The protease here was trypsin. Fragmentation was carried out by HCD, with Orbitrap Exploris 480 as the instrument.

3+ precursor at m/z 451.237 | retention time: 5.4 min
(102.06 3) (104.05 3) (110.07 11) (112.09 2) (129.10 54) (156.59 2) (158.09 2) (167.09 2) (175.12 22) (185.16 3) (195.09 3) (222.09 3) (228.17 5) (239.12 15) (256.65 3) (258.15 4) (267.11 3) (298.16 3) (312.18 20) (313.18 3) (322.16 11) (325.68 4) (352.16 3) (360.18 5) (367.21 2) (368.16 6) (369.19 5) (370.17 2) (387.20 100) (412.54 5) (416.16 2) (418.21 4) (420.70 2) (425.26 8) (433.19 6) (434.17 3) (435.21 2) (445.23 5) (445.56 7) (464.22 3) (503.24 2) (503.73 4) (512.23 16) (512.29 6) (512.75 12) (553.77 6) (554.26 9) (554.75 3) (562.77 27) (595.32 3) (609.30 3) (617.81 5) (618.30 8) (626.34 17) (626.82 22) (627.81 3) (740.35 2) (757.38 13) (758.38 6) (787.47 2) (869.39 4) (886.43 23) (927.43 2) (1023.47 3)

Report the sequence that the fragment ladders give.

Precursor at m/z 451.237 and 3+, hence neutral mass 1350.689 Da.

y series read C-terminus first; origin at water plus a proton (19.018):
y1 175.12: +156.10 = R
y2 312.18: +137.06 = H
y3 425.26: +113.08 = L/I
y4 512.29: +87.03 = S
y5 626.34: +114.05 = N
y6 757.38: +131.04 = M
y7 886.43: +129.05 = E
y8 1023.47: +137.04 = H
Beyond the last y ion, up to the whole peptide (MH+): 328.23 = a gap that this step does not resolve

b ions in order from the N-terminus, measured from a proton (1.007):
b2 228.17: +227.16 = tentatively K + V, order unknown
b ion 595.32: +367.15 = a gap that this step does not resolve
b ion 927.43: +332.11 = a gap that this step does not resolve
Interval from the last b ion to the full peptide (MH+ less H2O): 406.26 = a gap that this step does not resolve

From b 228.17, y 1023.47 and the neutral mass: 101.06 = T

From these steps alone: (227.16 Da)THEMNSLHR. Any L could be I.

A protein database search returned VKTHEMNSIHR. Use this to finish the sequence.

227.16: VK, 227.163 by calculation
The whole peptide comes to 1350.683 Da, against 1350.689 measured.

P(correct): 0.99
Marked peaks: 562.77 = y9++, 886.43 = y7, 626.82 = y10++, 175.12 = y1, 312.18 = y2, 626.34 = y5, 239.12 = int. TH, 757.38 = y6, 110.07 = imm. H, 554.26 = y9-NH3++, 425.26 = y3, 618.30 = y10-NH3++, 445.56 = prec-NH3+++, 368.16 = int. THE, 512.29 = y4, 553.77 = y9-H2O++, 228.17 = b2, 617.81 = y10-H2O++, 445.23 = prec-H2O+++, 418.21 = y10+++, 503.73 = y8-NH3++, 869.39 = y7-NH3, 298.16 = b5++, 102.06 = imm. E, 267.11 = int. HE, 256.65 = y4++, 104.05 = imm. M, 464.22 = b8++, 595.32 = b5, 1023.47 = y8, 367.21 = int. KTH, 740.35 = y6-NH3, 503.24 = y8-H2O++, 156.59 = y2++, 158.09 = y1-NH3, 112.09 = imm. R-NH3, 435.21 = y7-NH3++, 420.70 = b7++, 927.43 = b8